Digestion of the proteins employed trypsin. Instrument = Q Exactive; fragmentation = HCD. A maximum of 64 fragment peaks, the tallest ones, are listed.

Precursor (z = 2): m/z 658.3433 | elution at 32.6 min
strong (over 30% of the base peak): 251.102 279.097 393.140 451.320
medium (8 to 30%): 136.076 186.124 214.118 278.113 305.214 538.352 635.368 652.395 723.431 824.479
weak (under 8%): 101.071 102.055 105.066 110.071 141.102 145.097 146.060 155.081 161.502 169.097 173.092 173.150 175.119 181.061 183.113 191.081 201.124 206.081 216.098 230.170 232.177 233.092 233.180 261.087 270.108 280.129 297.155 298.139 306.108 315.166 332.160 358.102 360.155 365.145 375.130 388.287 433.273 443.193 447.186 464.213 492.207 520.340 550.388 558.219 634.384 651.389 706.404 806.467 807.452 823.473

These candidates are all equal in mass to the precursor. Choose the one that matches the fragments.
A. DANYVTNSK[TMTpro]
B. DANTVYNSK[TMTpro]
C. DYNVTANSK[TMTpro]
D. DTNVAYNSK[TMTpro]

C: DYNVTANSK[TMTpro].

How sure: 99%
Ions assigned: 136.076 (imm Y); 145.097 (internal TA-CO); 155.081 (internal TA-H2O); 173.092 (internal TA); 183.113 (internal VT-H2O); 186.124 (internal NV-CO); 201.124 (internal VT); 214.118 (internal NV); 251.102 (a2); 261.087 (b2-H2O); 278.113 (internal YN); 279.097 (b2); 297.155 (internal NVT-H2O); 305.214 (cleaved tag); 315.166 (internal NVT); 365.145 (a3); 375.130 (b3-H2O); 393.140 (b3); 451.320 (y1); 464.213 (a4); 492.207 (b4); 520.340 (y2-H2O); 538.352 (y2); 634.384 (y3-H2O); 635.368 (y3-NH3); 652.395 (y3); 706.404 (y4-NH3); 723.431 (y4); 806.467 (y5-H2O); 807.452 (y5-NH3); 824.479 (y5)